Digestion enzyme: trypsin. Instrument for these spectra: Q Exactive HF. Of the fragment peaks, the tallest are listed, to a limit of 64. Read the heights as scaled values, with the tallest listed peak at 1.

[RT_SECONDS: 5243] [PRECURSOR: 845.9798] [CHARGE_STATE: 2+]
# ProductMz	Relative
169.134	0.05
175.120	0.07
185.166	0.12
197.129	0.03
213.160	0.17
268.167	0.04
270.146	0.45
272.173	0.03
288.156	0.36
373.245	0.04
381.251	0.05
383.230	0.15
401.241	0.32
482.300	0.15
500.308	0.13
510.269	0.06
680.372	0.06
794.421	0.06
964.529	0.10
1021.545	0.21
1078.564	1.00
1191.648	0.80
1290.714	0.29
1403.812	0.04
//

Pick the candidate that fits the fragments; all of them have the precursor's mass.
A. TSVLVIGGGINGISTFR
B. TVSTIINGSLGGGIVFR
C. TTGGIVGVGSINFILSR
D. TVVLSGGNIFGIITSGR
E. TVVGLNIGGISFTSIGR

Final answer: A, TSVLVIGGGINGISTFR. The matched b and y ions number 13 for A, 3 for B, 1 for C, 3 for D and 2 for E.

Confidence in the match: 99%
Peak assignments: 175.120: y1; 185.166: int. VL-CO; 213.160: int. VL; 270.146: b3-H2O; 288.156: b3; 373.245: a4; 383.230: b4-H2O; 401.241: b4; 482.300: b5-H2O; 500.308: b5; 510.269: y4; 680.372: y6; 794.421: y7; 964.529: y9; 1021.545: y10; 1078.564: y11; 1191.648: y12; 1290.714: y13; 1403.812: y14